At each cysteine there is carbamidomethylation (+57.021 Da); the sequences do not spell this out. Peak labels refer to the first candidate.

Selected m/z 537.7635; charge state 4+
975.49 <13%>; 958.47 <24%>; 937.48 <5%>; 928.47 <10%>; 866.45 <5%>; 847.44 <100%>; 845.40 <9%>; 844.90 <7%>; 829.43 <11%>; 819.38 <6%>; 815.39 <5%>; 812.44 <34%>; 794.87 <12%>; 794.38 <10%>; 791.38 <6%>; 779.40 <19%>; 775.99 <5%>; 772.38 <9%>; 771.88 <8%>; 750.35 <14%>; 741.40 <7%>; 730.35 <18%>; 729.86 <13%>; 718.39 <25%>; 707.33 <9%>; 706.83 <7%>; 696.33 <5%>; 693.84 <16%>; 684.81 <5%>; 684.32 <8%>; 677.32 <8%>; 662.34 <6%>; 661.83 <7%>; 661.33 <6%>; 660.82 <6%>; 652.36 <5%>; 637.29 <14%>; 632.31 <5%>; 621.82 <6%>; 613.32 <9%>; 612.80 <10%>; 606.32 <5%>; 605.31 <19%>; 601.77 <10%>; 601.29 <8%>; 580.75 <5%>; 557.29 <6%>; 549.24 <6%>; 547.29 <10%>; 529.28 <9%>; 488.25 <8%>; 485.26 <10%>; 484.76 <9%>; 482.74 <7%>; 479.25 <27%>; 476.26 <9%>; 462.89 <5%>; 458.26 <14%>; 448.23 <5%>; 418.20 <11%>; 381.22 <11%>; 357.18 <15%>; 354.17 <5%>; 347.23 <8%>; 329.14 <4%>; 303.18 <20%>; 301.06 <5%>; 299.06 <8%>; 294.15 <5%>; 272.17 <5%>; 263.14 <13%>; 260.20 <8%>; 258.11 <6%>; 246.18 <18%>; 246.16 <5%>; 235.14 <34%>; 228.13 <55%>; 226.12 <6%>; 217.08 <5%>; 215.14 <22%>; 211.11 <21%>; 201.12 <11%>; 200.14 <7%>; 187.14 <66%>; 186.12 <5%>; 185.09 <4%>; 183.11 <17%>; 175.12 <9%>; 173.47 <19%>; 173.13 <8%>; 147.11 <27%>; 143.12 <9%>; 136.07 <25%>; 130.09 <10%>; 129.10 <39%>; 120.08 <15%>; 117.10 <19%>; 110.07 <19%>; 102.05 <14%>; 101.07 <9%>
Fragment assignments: 187.14 [a2]; 129.10 [y1-H2O]; 147.11 [y1]; 215.14 [b2]; 110.07 [imm H]; 730.35 [y13^2 13C]; 102.05 [imm E]; 729.86 [y13^2]; 794.87 [y14^2 13C]; 928.47 [y8]; 130.09 [y1-NH3]; 794.38 [y14^2]; 601.77 [b12-H2O^2]; 613.32 [y5]; 845.40 [y15^2 13C]; 260.20 [y2]; 844.90 [y15^2]; 621.82 [y11^2]; 557.29 [y10^2]
Top candidate: TLSGTTESEEGKSEVESHIK
Certainty: high, 99%
Modified residues: none | Precursor error: +0.9 ppm | Backbone bonds with an ion: 10 of 19 | Observed mass: 2147.025 Da

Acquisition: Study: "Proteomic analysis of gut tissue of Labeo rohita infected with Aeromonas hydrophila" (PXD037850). Source organism: Labeo rohita. Proteomic comparison of intestine tissue of Labeo rohita (rohu) infected with Aeromonas hydrophila versus PBS-injected controls, sampled 48 hours after challenge. Label-free discovery proteomics on four pooled samples per group, with targeted SRM validation. SDS lysis, FASP trypsin digestion, C18 tip cleanup; 1 ug peptides on Easy-nLC 1200 with Orbitrap Fusion, 120 min gradient, DDA, label-free quantification. Proteins were subjected to digestion with trypsin. The peptide ions were fragmented by HCD; the mass spectrometer was Orbitrap Fusion.